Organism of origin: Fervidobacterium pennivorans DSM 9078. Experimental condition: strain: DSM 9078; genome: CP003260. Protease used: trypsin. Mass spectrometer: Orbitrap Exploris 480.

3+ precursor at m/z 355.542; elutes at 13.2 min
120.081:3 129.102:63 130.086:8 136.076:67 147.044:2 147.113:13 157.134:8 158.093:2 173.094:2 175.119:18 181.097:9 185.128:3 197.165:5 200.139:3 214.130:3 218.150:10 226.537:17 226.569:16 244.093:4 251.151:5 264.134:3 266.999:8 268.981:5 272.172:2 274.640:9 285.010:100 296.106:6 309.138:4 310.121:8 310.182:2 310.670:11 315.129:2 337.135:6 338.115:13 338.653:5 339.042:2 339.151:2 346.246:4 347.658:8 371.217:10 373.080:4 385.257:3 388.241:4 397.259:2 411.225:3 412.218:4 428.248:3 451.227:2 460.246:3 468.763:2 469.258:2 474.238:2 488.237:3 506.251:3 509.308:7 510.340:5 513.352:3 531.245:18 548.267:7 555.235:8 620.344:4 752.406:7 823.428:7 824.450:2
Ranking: {"KLADQYKAK": "99%"}
Modifications: none | Molecular formula: C48H81N13O14 | Share of listed intensity explained: 38% | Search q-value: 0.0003 | Protein's organism: Fervidobacterium pennivorans | Observed mass: 1063.604 Da
Fragment assignments: 129.102 = y1-H2O, 130.086 = y1-NH3, 136.076 = imm(Y), 147.113 = y1, 200.139 = y2-H2O, 218.150 = y2, 310.670 = y5-NH3 2+, 315.129 = int ADQ, 346.246 = y3, 411.225 = b4-NH3, 412.218 = y7 2+, 428.248 = b4, 460.246 = y8-NH3 2+, 468.763 = y8 2+, 509.308 = y4, 620.344 = y5-NH3, 752.406 = y6, 823.428 = y7